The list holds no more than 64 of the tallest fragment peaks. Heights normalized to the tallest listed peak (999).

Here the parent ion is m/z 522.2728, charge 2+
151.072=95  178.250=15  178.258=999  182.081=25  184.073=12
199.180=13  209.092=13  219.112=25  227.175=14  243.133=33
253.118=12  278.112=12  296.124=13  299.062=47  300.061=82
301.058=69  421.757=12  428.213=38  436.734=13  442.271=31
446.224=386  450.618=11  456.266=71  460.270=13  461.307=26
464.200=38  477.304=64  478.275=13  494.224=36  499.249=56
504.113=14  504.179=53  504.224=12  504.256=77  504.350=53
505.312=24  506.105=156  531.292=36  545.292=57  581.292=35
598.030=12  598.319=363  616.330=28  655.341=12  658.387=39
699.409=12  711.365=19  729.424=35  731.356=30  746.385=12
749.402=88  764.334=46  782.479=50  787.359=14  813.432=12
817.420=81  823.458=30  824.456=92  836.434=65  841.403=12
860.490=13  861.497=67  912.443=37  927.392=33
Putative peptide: VNVDAVGGEAL (0.99)
Modified residues: none; Calculated mass: 1042.5295 Da; Error: +1.5 ppm; Explained intensity: 26%; Bonds covered: 7 of 10; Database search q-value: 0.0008; From protein: Hemoglobin subunit delta (HBD, P02042)
Identified fragments: 446.224 = y(5), 598.319 = b(6), 545.292 = y(6), 499.249 = b(5), 428.213 = b(4), 912.443 = b(10), 581.292 = b(6)-NH3, 731.356 = y(8), 616.330 = y(7), 841.403 = b(9), 655.341 = b(7)

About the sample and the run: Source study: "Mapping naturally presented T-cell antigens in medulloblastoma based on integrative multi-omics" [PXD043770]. Sample species: Homo sapiens. Protease: none. Instrument and fragmentation method: Orbitrap Fusion Lumos, CID.